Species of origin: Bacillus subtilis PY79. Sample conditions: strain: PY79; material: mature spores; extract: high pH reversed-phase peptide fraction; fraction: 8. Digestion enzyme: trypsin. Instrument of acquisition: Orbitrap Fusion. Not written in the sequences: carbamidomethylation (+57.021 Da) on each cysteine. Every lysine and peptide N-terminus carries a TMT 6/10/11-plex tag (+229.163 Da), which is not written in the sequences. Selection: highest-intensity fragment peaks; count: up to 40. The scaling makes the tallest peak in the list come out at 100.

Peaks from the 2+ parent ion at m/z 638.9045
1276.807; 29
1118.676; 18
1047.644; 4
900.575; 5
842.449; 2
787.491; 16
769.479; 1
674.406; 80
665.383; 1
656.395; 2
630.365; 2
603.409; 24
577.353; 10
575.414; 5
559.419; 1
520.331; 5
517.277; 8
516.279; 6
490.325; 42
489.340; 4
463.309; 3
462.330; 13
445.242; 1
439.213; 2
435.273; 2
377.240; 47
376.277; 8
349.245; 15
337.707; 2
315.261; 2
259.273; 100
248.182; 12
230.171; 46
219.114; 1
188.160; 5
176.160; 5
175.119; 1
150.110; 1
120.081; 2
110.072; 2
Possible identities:
1. FILPGGSK, 99%
Molecular formula: C55[13C]8H103N11[15N]2O14
Intensity explained: 66%
Cleavages seen: 7 of 7
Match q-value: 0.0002
Neutral mass: 1275.794 Da
Peaks accounted for: 120.08: immonium F, 230.17: tag ion, 337.71: y5^2, 349.25: a1, 376.28: y1, 377.24: b1, 462.33: a2, 463.31: y2, 490.33: b2, 520.33: y3, 575.41: a3, 577.35: y4, 603.41: b3, 656.40: y5-H2O, 674.41: y5, 769.48: y6-H2O, 787.49: y6, 900.58: y7, 1276.81: precursor